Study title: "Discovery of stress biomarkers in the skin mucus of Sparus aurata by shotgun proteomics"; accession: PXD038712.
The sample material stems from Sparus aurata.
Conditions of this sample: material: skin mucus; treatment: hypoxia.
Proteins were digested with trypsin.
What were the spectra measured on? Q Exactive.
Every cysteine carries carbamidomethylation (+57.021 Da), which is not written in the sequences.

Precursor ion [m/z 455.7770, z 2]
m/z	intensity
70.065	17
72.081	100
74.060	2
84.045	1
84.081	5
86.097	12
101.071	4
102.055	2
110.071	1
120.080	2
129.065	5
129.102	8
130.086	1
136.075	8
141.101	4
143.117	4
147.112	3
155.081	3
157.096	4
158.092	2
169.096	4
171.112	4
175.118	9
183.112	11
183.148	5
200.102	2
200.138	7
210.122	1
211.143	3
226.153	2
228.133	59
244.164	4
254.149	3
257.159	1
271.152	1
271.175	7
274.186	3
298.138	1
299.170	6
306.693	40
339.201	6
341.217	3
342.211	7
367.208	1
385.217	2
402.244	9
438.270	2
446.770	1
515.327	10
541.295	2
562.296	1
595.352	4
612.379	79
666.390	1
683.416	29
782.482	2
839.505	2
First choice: AGVAPLQVR (0.99)
Mods: none; Molecular formula: C40H71N13O11; Calculated monoisotopic mass: 909.5396 Da; Mass error: -0.2 ppm; Intensity explained: 90%; Bond coverage: 8 of 8; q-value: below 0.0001; Source protein: Filamin A (flna, A0A671TIY6); Protein's organism: Sparus aurata; Precursor neutral mass: 909.539 Da; Order not fixed by the main ion series: none
Annotated peaks:
- 70.065: imm. P
- 72.081: imm. V
- 84.045: imm. Q-NH3
- 86.097: imm. L/I
- 101.071: a2
- 129.065: b2
- 129.102: GV-CO internal
- 141.101: AP-CO internal
- 143.117: VA-CO internal
- 157.096: GV internal
- 158.092: y1-NH3
- 169.096: AP internal
- 171.112: VA internal
- 175.118: y1
- 183.148: PL-CO internal
- 200.138: a3
- 210.122: b3-H2O
- 211.143: PL internal
- 228.133: b3
- 257.159: y2-NH3
- 271.175: a4
- 274.186: y2
- 299.170: b4
- 306.693: y5^2
- 339.201: PLQ internal
- 341.217: LQV internal
- 342.211: y6^2
- 385.217: y3-NH3
- 402.244: y3
- 438.270: PLQV internal
- 446.770: prec-H2O^2
- 515.327: y4
- 595.352: y5-NH3
- 612.379: y5
- 666.390: y6-NH3
- 683.416: y6
- 782.482: y7
- 839.505: y8